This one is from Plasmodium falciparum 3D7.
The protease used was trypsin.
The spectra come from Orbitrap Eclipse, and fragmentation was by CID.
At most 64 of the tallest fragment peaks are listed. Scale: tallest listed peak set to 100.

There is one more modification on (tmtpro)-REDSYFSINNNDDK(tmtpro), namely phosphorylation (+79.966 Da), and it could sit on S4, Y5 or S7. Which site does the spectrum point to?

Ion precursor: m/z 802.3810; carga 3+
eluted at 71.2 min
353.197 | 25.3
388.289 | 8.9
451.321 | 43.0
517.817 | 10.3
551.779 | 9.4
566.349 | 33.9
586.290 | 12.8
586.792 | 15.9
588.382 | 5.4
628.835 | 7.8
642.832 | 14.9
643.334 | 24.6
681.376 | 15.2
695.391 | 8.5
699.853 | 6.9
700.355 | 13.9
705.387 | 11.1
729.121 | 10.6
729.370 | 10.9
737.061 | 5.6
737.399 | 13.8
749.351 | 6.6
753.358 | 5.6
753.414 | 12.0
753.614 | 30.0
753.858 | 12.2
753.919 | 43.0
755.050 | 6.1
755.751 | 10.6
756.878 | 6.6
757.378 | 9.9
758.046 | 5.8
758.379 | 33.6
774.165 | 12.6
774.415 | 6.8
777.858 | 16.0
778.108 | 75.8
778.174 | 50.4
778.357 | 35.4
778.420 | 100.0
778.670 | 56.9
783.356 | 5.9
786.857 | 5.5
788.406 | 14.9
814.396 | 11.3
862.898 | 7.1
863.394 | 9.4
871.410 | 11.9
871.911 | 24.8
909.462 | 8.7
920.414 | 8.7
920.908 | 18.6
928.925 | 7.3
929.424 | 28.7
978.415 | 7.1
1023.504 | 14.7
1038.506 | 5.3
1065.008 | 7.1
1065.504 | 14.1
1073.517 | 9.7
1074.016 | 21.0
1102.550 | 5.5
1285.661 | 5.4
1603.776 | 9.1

The site is S7, that is, (tmtpro)-REDSYFS(ph)INNNDDK(tmtpro). The site that agrees with b6++ at 551.779 and b6+ at 1102.550 is S7 and not Y5. b6++ at 551.779 and b6+ at 1102.550 will fit S7 but will not fit S4.

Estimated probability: 99%
Assigned peaks: y1+ at 451.321, y2+ at 566.349, y10-H3PO4++ at 758.379, b3++ at 353.197, b12-H3PO4++ isotope at 871.911, b7-H3PO4++ isotope at 586.792, y3+ at 681.376, b8-H3PO4++ at 642.832, y6+ at 1023.504, b7-H3PO4++ at 586.290, b12-H3PO4++ at 871.410, b3+ at 705.387, b10-H3PO4++ isotope at 757.378, b6++ at 551.779, y5+ at 909.462, b13-H3PO4++ at 928.925, b9-H3PO4++ at 699.853, b4-H2O+ at 774.415, b10-H3PO4++ at 756.878, b6+ at 1102.550